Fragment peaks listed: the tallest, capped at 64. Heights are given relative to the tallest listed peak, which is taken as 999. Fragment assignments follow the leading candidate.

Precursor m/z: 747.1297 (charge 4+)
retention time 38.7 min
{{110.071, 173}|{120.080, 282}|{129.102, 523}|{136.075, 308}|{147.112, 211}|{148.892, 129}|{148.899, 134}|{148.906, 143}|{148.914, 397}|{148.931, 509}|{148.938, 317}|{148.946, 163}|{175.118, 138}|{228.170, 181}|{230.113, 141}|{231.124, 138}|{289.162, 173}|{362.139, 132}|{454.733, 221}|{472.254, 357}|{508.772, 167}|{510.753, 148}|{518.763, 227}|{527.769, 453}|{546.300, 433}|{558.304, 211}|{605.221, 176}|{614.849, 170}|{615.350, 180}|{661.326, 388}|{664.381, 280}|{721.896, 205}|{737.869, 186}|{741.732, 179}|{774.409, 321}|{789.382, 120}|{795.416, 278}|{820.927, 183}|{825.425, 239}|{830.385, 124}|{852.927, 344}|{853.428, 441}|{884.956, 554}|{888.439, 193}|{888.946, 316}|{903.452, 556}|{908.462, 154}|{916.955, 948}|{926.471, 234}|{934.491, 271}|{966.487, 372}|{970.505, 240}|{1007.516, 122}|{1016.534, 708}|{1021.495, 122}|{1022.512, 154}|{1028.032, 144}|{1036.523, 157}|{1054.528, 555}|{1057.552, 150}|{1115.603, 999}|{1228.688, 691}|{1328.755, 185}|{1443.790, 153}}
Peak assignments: y1+ +R at 175.12 | y2+ +N at 289.16 | y4+ +KE at 546.30 | y5+ +D at 661.33 | y6+ +I at 774.41 | y7+ +E at 903.45 | y8+ +L at 1016.53 | y8++ at 508.77 | y9+ +V at 1115.60 | y9++ at 558.30 | y10+ +I at 1228.69 | y10++ at 614.85 | y11++ +V at 664.38 | y12++ +D at 721.90 | y13++ +M[Oxidation] at 795.42 | y14++ +D at 852.93 | y15++ +A at 888.44 | y16++ +G at 916.96 | y17++ +V at 966.49 | b2+ +VK at 228.17 | b7+ at 825.43 | b8+ +T at 926.47 | b9+ +Q at 1054.53 | b9++ at 527.77 | y14-CH4SO++ at 820.93 | y16-CH4SO++ at 884.96 | y17-CH4SO++ at 934.49 | b8-H2O+ at 908.46 | b8-H2O++ at 454.73 | b9-H2O+ at 1036.52 | b9-H2O++ at 518.76 | internal TQ at 230.11 | internal M[Oxidation]DV at 362.14 | H immonium at 110.07 | F immonium at 120.08 | y10++ isotope at 615.35 | y14++ isotope at 853.43 | y15++ isotope at 888.95
Peptide: VKHPSEFTQVGADM[Oxidation]DVIVLEIDKENR - 98%
Calculated mass: 2984.4913 Da | Matched intensity: 70% | Cleavages seen: 19 of 25 | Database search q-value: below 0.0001 | Stretches of unproven order: V1-K2, H3-F7, K23-E24

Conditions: The sample was taken from Prevotella intermedia ATCC 25611 = DSM 20706. Recorded for this sample: strain: ATCC 25611. The peptides result from digestion with trypsin. MS used: Orbitrap Fusion Lumos.